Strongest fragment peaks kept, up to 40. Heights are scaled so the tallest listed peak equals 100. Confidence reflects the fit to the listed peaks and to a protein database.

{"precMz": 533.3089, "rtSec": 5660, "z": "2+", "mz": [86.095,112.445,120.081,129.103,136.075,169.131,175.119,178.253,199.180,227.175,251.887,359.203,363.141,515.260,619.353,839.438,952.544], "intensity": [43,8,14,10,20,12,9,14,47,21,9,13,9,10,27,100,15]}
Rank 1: ILGYFLPSR
Estimated confidence: 98%
Elemental formula: C52H80N12O12
Measured neutral mass: 1064.603 Da
Ions assigned: L/I immonium = 86.095; F immonium = 120.081; Y immonium = 136.075; y1 = 175.119; a2 = 199.180; b2 = 227.175; y3 = 359.203; y5 = 619.353; y7 = 839.438

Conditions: Sample details: organism: Saccharomyces cerevisiae. Digestion of the proteins employed trypsin. Fragmentation method: HCD.